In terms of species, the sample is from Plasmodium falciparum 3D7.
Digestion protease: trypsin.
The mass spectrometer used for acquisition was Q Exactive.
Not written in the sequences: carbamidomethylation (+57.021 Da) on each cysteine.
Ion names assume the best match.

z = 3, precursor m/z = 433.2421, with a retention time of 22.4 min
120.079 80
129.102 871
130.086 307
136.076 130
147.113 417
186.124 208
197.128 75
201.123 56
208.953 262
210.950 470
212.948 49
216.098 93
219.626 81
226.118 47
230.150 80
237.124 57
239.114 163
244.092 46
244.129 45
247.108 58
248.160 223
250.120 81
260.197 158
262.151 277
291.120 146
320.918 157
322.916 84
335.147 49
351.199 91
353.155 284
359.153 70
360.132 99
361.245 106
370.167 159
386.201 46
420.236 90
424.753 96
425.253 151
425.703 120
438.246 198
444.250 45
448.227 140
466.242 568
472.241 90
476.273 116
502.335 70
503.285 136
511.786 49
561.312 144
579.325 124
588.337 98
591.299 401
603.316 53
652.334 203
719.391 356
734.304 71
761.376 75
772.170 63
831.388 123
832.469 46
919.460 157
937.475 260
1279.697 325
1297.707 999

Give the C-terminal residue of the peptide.
Lysine, symbol K.

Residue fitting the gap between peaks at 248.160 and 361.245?
Between the peaks lies a gap of 113.085, matching leucine or isoleucine (L/I), for which the residue mass is 113.084.

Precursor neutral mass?
1296.704 Da, i.e. (m/z − 1.00728) × 3.

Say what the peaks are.
y1 at 147.113, y2 at 248.160, y3 at 361.245, y4 at 476.273, y5 at 591.299, y6 at 719.391, b2 at 239.114, b3 at 353.155, b4 at 466.242, b5 at 579.325, b8 at 937.475, y1-H2O at 129.102, y1-NH3 at 130.086, y2-H2O at 230.150, y6-H2O++ at 351.199, b3-H2O at 335.147, b4-H2O at 448.227, b5-H2O at 561.312, b8-H2O at 919.460, a4 at 438.246, prec at 1297.707, int LKDD at 472.241

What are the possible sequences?
HTNILKDDITK
Estimated confidence: 99%
Runners-up: none